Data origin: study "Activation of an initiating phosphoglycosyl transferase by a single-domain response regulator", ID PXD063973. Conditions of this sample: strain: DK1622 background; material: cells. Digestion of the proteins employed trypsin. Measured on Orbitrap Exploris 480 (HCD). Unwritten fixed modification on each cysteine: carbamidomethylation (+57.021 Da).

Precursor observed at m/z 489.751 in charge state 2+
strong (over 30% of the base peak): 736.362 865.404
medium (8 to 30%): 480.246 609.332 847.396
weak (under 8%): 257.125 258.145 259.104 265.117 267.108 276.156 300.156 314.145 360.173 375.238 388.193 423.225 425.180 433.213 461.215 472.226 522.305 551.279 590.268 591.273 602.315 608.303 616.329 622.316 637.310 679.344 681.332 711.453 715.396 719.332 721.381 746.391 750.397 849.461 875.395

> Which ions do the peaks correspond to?
y2 +EK 276.156
y3 +F 423.225
y4 +G 480.246
y5 +Q 608.303
y6 +A 679.344
y7 +G 736.362
y8 +E 865.404
b3 +LEG 300.156
y2-H2O 258.145
y5-NH3 591.273
y7-NH3 719.332
y7-NH3++ 360.173
y8-H2O 847.396
internal-GAQ 257.125
internal-GAQG 314.145

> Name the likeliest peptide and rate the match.
1) LEGAQGFEK: 0.90

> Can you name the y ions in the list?
y2, y3, y4, y5, y6, y7 and y8.

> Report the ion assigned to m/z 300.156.
You are looking at b3 at m/z 300.156, which corresponds to the first 3 residues (LEG), charge 1+.